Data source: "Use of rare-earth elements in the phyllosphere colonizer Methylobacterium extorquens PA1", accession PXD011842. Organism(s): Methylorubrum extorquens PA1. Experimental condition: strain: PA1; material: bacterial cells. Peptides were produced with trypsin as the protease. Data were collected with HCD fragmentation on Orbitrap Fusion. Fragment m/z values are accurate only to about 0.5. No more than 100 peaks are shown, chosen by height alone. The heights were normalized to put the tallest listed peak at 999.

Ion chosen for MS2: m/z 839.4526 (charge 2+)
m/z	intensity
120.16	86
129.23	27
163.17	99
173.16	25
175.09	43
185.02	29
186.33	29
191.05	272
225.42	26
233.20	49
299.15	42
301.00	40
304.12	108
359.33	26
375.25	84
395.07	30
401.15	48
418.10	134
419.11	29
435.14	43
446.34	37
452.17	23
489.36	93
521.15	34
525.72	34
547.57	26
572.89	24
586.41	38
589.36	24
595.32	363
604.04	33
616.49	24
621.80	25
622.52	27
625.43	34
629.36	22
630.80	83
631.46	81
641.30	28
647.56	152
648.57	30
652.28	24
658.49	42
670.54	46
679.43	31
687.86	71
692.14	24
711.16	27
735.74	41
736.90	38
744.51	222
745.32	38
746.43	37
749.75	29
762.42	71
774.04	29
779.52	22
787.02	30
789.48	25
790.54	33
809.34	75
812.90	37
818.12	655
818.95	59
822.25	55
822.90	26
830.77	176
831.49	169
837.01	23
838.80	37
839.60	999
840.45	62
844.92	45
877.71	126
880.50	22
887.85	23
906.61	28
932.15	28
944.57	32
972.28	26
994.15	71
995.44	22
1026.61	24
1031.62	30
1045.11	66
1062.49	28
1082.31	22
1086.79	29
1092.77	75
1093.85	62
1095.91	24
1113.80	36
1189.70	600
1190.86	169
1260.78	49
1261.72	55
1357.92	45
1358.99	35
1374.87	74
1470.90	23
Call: (carb)-FLNAPSKDDIVFLR
Est. probability: 90%
Formula: C77H120N20O22; Share of listed intensity explained: 43%; Backbone bonds with an ion: 9 of 13; Precursor neutral mass: 1676.891 Da; Order not fixed by the main ion series: S6-K7, I10-L13
Ions assigned: F immonium = 120.16; a1 = 163.17; y1 = 175.09; b1 = 191.05; b2 = 304.12; b3 = 418.10; b3 13C = 419.11; b4 = 489.36; b5 = 586.41; y10^2 = 595.32; y11^2 = 630.80; y5 = 647.56; y5 13C = 648.57; y12^2 = 687.86; y13^2 = 744.51; y6 = 762.42; precursor-H2O^2 = 830.77; y7 = 877.71; b9 = 1031.62; y9 = 1092.77; y9 13C = 1093.85; y10 = 1189.70; y10 13C = 1190.86; y11 = 1260.78; y12 = 1374.87; y13-NH3 = 1470.90